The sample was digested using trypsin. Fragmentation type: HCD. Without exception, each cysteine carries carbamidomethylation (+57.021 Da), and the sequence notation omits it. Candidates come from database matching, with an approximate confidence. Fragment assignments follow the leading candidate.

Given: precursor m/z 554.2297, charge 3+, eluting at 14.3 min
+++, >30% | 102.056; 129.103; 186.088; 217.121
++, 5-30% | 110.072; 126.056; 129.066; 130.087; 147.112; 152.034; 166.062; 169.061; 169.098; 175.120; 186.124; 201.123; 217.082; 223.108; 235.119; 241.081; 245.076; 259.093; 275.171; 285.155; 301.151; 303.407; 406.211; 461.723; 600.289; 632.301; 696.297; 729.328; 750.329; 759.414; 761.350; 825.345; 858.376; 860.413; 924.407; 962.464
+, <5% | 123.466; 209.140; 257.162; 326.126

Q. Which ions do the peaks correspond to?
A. y1-H2O 129.103, Imm-E 102.056, y1-NH3 130.087, y1 147.112, b2 186.124, Imm-H 110.072, y5 600.289, y3 406.211, b2-NH3 169.098, y6 729.328, y2 275.171, y7 858.376, b3 301.151, GHM internal 326.126, y2-H2O 257.162

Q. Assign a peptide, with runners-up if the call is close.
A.
1) GKDEDEEEEGHMQK: 0.99

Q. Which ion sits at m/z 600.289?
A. m/z 600.289 is y5: the last 5 residues (GHMQK), charge 1+.

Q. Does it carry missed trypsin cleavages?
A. Uncut after K2; total 1.

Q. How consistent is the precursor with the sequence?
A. From the calculated m/z, 554.2300, an error of -0.6 ppm follows.

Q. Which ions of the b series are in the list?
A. b2 and b3.